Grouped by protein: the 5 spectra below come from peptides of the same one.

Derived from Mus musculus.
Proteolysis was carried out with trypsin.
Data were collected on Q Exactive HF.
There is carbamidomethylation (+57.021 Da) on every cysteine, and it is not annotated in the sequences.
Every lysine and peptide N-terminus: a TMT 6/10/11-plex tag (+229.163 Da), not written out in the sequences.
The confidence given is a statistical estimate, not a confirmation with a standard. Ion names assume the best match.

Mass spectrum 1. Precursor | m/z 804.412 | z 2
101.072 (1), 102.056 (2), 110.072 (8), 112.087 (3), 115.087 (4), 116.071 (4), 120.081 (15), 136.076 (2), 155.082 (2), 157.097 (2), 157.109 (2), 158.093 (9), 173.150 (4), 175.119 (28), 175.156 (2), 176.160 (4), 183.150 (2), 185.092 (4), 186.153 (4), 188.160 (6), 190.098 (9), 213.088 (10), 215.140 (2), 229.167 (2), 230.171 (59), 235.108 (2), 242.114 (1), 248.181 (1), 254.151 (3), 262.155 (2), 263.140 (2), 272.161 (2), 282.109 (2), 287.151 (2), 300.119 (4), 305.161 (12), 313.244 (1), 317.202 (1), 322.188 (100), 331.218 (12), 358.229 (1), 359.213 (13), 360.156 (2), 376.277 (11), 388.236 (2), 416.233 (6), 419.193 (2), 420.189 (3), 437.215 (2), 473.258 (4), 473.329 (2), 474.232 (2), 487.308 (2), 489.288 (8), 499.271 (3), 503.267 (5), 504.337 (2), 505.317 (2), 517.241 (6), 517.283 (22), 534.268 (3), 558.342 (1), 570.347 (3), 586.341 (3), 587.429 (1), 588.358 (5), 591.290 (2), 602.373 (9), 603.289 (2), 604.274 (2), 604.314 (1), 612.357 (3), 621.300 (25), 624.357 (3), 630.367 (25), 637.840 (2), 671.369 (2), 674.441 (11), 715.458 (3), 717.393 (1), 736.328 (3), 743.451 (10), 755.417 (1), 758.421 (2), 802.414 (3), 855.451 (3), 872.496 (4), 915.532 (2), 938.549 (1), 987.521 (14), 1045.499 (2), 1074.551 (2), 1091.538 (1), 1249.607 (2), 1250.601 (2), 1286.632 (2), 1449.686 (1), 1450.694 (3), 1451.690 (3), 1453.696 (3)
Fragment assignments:
- y(2), 322.19
- whole tag, 230.17
- y(1), 175.12
- b(4), 630.37
- y(5), 621.30
- b(3), 517.28
- imm. F, 120.08
- b(7), 987.52
- b(1), 359.21
- y(2)-NH3, 305.16
- a(1), 331.22
- internal PD, 213.09
- b(5), 743.45
- y(1)-NH3, 158.09
- a(4), 602.37
- a(3), 489.29
- b(2), 416.23
- y(4)-NH3, 517.24
- b(6), 872.50
- internal DSP, 300.12
- internal SP, 185.09
- imm. R-NH3, 112.09
- b(4)-H2O, 612.36
- y(3)-NH3, 420.19
- b(3)-H2O, 499.27
- internal GTL-H2O, 254.15
- y(6), 736.33
- a(5), 715.46
- y(4), 534.27
- y(11) 13C, 1250.60
- y(6)-NH3++, 360.16
- y(3), 437.22
- y(11), 1249.61
- b(8), 1074.55
- b(10), 1286.63
- imm. E, 102.06
- a(2), 388.24
- y(1)-H2O, 157.11
- internal DSP-H2O, 282.11
- internal GTL, 272.16
- internal TL, 215.14
- y(5)-H2O, 603.29
- y(5)-NH3, 604.27
- internal SP-CO, 157.10
- y(9), 1091.54
Match: EGTLIEDSPDFR [very high]

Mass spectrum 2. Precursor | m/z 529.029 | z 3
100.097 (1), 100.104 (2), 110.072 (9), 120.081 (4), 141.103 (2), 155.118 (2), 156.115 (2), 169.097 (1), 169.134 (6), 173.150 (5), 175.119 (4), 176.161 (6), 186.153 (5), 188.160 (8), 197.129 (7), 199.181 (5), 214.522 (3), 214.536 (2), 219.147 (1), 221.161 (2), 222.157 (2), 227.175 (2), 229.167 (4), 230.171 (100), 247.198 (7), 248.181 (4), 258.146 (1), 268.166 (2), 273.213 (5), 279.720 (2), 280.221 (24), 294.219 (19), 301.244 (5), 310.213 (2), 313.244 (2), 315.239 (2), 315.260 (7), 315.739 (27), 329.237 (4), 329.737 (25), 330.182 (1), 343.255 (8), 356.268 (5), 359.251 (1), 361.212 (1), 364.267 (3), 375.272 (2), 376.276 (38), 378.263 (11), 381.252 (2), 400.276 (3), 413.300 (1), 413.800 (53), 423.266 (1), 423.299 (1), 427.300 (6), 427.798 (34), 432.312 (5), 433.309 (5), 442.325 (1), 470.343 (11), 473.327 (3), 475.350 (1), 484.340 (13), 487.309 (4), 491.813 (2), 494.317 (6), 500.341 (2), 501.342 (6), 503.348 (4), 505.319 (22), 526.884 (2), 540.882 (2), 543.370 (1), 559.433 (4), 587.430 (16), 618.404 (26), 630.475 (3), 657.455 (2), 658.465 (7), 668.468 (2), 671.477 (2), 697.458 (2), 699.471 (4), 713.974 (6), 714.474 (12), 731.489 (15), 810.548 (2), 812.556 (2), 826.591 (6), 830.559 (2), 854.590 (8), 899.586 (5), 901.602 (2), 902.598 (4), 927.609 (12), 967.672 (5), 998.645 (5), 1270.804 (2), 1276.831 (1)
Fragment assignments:
- whole tag, 230.17
- y(1), 376.28
- b(4)++, 427.80
- y(3), 618.40
- b(2)++, 329.74
- y(2), 505.32
- b(1)++, 294.22
- b(1), 587.43
- y(4), 731.49
- b(5)++, 484.34
- y(6), 927.61
- b(3)++, 378.26
- b(4), 854.59
- b(2), 658.47
- a(4), 826.59
- b(5), 967.67
- y(7), 998.65
- y(2)-H2O, 487.31
- a(1), 559.43
- a(2), 630.48
- b(6)++, 540.88
- internal APV, 268.17
- internal PVI, 310.21
- y(5), 830.56
- internal APVI, 381.25
- y(1)-NH3, 359.25
- internal PVIL, 423.30
Match: KAPVILEK [very high]

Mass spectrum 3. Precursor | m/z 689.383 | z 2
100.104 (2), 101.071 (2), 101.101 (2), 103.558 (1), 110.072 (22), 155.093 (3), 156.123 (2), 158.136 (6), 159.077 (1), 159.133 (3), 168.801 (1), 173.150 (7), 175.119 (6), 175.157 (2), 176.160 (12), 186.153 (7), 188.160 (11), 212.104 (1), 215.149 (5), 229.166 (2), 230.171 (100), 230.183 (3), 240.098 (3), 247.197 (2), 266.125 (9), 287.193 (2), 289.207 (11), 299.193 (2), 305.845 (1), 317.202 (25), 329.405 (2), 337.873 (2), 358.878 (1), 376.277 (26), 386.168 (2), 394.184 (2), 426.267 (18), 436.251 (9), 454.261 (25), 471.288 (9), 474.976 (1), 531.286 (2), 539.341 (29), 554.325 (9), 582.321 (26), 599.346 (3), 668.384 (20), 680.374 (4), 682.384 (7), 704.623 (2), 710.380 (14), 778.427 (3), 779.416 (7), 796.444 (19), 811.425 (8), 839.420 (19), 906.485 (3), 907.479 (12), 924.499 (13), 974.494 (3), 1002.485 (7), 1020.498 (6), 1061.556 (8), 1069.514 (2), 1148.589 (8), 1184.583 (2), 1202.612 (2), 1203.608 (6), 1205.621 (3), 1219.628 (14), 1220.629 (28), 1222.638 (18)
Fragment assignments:
- whole tag, 230.17
- y(2), 539.34
- y(1), 376.28
- b(3), 582.32
- b(1), 317.20
- b(2), 454.26
- imm. H, 110.07
- y(3), 668.38
- b(5), 839.42
- y(4), 796.44
- a(2), 426.27
- b(4), 710.38
- y(5), 924.50
- y(5)-NH3, 907.48
- a(1), 289.21
- internal HQ, 266.13
- a(3), 554.33
- b(2)-H2O, 436.25
- a(5), 811.43
- y(6), 1061.56
- y(4)-NH3, 779.42
- b(6), 1002.49
- a(4), 682.38
- prec-H2O++, 680.37
- a(6), 974.49
- y(5)-H2O, 906.49
- y(4)-H2O, 778.43
- y(6)++, 531.29
- internal QQE, 386.17
- internal HQQ, 394.18
- imm. Q, 101.07
Match: SHQQEYK [very high]

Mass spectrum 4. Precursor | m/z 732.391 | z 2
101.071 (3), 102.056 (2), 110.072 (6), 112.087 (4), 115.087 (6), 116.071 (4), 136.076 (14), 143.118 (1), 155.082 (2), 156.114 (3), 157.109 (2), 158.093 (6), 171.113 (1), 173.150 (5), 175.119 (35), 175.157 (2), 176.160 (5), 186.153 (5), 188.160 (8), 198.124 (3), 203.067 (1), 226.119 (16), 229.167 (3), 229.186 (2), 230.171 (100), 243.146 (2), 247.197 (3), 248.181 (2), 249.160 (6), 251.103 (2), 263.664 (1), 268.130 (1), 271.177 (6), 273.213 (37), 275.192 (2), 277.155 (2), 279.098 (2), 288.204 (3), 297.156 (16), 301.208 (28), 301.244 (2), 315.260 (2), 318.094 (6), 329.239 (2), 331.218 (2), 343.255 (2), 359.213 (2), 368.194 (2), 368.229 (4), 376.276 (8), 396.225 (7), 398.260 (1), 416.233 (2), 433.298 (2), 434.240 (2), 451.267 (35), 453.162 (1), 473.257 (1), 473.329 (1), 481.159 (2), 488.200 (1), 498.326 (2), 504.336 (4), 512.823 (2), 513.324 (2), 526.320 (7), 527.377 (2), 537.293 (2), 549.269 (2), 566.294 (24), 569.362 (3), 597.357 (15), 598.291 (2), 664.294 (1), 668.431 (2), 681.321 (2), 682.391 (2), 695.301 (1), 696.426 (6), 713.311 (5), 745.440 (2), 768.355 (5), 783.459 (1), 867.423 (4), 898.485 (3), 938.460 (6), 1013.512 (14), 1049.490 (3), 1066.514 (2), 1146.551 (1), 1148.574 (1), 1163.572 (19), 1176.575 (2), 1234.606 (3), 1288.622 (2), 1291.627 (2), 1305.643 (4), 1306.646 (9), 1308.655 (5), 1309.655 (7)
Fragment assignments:
- whole tag, 230.17
- a(1), 273.21
- y(1), 175.12
- y(3), 451.27
- b(1), 301.21
- y(4), 566.29
- y(10), 1163.57
- internal PQA, 297.16
- internal PQ, 226.12
- b(4), 597.36
- imm. Y, 136.08
- b(8), 1013.51
- b(3), 526.32
- internal PQAV, 396.23
- y(8), 938.46
- y(1)-NH3, 158.09
- internal SDD, 318.09
- internal YI-CO, 249.16
- b(5), 696.43
- y(2)-NH3, 271.18
- y(6), 768.36
- imm. R-NH3, 112.09
- y(7), 867.42
- a(4), 569.36
- y(2), 288.20
- b(7), 898.49
- y(9)-NH3, 1049.49
- imm. Q, 101.07
- internal PQ-CO, 198.12
- a(3), 498.33
- internal DY, 279.10
- y(3)-NH3, 434.24
- internal DY-CO, 251.10
- internal SDDY, 481.16
- y(4)-NH3, 549.27
- internal YI, 277.16
- y(9), 1066.51
- y(5), 681.32
- b(9), 1176.58
- a(5), 668.43
- y(1)-H2O, 157.11
- internal AV, 171.11
- y(10)-NH3, 1146.55
- b(2), 398.26
- internal AV-CO, 143.12
- y(5)-NH3, 664.29
- internal SD, 203.07
- a(9), 1148.57
- b(6), 783.46
Match: APQAVSDDYIR [very high]

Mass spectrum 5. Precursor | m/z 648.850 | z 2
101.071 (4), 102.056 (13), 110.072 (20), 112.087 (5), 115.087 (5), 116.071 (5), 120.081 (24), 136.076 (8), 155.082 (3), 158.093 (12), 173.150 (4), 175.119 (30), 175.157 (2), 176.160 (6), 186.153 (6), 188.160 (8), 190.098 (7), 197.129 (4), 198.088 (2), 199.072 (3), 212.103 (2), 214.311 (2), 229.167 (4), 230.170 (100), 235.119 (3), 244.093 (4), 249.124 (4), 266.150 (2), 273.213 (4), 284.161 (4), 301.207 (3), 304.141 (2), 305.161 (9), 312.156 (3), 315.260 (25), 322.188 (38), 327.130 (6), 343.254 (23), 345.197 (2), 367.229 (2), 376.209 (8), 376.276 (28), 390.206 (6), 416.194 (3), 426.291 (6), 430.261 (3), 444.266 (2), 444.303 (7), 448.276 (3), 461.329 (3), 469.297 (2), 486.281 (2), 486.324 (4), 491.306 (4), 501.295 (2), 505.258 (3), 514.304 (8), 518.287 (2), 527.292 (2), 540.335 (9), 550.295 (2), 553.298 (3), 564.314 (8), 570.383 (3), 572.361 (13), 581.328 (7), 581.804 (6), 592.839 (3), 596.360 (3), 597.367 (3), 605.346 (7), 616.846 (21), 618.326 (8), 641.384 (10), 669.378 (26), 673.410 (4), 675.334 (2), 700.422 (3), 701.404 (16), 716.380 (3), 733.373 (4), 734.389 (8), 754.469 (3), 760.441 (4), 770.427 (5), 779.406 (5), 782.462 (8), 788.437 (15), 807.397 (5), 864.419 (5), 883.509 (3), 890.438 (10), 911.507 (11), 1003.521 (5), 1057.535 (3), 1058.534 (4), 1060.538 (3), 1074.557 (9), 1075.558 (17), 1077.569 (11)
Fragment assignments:
- whole tag, 230.17
- y(2), 322.19
- y(1), 175.12
- b(4)-CH4SO, 669.38
- a(1), 315.26
- imm. F, 120.08
- b(1), 343.25
- prec-CH4SO++, 616.85
- imm. E, 102.06
- y(1)-NH3, 158.09
- b(6)-CH4SO, 911.51
- y(7)-CH4SO, 890.44
- y(2)-NH3, 305.16
- b(3)-CH4SO, 540.34
- b(5)-CH4SO, 782.46
- y(4), 564.31
- b(2)-CH4SO, 426.29
- internal IEF, 390.21
- y(6), 807.40
- imm. R-NH3, 112.09
- b(4), 733.37
Match: LM(ox)NEIEFR [very high]

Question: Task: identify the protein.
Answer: Myopalladin (Mypn, Q5DTJ9).

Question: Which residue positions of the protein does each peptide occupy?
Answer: EGTLIEDSPDFR (468-479), APQAVSDDYIR (863-873), SHQQEYK (894-900), LMNEIEFR (908-915), KAPVILEK (1165-1172).

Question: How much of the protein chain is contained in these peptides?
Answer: 3% of the sequence (46 out of 1315 residues).